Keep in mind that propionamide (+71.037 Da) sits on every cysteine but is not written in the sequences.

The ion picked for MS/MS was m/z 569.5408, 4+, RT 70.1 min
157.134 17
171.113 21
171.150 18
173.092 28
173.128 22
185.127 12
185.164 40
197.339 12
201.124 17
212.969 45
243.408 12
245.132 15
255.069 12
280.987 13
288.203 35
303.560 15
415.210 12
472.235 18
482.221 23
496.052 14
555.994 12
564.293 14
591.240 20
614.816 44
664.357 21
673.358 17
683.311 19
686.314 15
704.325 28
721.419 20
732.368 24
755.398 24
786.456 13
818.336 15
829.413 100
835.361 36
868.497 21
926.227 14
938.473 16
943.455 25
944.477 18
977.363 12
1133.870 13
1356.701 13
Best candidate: LM(+15.99)NESLMLVTALNPHIGYDK (98%)
Mods: oxidation on M2
Formula: C100H163N25O31S2
Theoretical neutral mass: 2274.1388 Da
Precursor error: -2.1 ppm
Bonds covered: 10 of 19
From protein: Fumarate hydratase, mitochondrial (FH, Q148D3)
Position in protein: 448-467
Observed mass: 2274.134 Da
Stretches of unproven order: L1-S5, A11-L12, H15-I16, G17-K20
Annotated peaks: 157.134 -> AL-CO internal, 171.113 -> IG internal, 173.092 -> TA internal, 173.128 -> SL-CO internal, 185.127 -> AL internal, 201.124 -> SL internal, 245.132 -> LM internal, 415.210 -> y7++, 472.235 -> y8++, 482.221 -> y4+, 564.293 -> y10++, 591.240 -> b5+, 614.816 -> y11++, 664.357 -> y12++, 683.311 -> PHIGYD internal, 686.314 -> b6-H2O+, 704.325 -> b6+, 732.368 -> y6+, 818.336 -> b7-NH3+, 829.413 -> y7+, 835.361 -> b7+, 943.455 -> y8+

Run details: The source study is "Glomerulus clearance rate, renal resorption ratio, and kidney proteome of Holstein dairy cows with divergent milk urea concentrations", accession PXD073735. Material from Bos taurus was analysed. Sample conditions: strain: German Holstein; material: kidney cortex and medulla; medium: total mixed ration, 15% crude protein. Proteolysis was carried out with trypsin. MS/MS acquired on Q Exactive HF.